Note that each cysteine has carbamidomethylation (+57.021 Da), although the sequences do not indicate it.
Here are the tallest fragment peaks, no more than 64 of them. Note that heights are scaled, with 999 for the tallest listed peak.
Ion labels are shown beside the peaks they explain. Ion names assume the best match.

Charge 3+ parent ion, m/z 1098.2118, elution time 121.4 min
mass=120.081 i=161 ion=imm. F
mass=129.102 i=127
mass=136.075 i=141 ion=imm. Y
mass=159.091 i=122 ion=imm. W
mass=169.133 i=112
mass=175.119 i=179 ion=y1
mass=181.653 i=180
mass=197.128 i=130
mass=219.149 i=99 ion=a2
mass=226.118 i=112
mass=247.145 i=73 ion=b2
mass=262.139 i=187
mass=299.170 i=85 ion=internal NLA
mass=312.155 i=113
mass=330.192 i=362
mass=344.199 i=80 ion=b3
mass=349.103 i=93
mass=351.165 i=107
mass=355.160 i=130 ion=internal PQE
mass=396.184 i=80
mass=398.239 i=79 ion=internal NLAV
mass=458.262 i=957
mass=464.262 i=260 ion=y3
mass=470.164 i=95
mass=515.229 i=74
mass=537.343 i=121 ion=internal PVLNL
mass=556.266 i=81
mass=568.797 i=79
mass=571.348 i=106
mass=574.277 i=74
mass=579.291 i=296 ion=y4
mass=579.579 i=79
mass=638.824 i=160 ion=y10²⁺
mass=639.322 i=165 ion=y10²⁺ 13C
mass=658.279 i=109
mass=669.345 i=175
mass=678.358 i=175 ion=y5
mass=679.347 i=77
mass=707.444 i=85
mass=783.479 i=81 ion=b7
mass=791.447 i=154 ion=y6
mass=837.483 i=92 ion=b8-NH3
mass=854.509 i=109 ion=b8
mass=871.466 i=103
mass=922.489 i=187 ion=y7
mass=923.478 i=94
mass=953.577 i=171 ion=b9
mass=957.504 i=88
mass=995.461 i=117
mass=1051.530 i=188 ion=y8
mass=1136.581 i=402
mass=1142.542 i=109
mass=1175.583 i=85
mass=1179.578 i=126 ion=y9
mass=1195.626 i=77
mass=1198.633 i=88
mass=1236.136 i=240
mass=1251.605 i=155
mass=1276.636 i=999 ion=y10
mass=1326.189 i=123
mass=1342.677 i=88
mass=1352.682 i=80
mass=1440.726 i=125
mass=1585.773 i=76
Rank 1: VFPVLNLAVGGSGGGDPATGSYPQEMLVDW(kyn)VR
Match probability: 40%
Not ruled out: something unlisted 60%
Observed mass: 3291.614 Da

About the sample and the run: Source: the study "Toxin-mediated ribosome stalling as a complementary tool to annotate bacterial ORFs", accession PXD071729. Biological source: Mycobacterium tuberculosis H37Rv. Enzymatic digestion was performed using trypsin. What were the spectra measured on? Orbitrap Eclipse.